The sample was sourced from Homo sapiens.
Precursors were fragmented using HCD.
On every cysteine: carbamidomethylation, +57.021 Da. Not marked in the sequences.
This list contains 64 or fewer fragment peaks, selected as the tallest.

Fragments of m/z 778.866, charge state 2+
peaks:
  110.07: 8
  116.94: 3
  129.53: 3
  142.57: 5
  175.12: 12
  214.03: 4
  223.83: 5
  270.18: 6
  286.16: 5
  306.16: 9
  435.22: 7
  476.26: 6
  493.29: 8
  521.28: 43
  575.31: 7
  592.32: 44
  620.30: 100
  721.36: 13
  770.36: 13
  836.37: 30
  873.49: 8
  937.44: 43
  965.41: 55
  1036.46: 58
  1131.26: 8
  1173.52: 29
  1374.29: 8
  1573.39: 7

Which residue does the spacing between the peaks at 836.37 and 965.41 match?
The interval measures 129.04 and matches glutamate (E), residue mass 129.04.

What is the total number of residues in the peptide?
Length: 13 residues.

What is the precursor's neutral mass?
Mass (neutral) 1555.717 Da, computed as (m/z − 1.00728) × 2.

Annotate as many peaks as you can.
| m/z | ion |
|---|---|
| 175.12 | y1 |
| 306.16 | y2 |
| 620.30 | y4 |
| 836.37 | y6 |
| 965.41 | y7 |
| 1036.46 | y8 |
| 1173.52 | y9 |
| 270.18 | b3 |
| 521.28 | b5 |
| 592.32 | b6 |
| 721.36 | b7 |
| 937.44 | b9 |
| 493.29 | a5 |
| 770.36 | parent-NH3^2 |
| 110.07 | imm. H |

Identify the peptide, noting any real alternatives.
1. LGVNHAETDWQMR	almost certain, 99%

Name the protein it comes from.
Glutamyl aminopeptidase (ENPEP, Q07075), residues 425 to 437.

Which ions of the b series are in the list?
b3, b5, b6, b7 and b9.

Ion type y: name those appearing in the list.
y1, y2, y4, y6, y7, y8 and y9.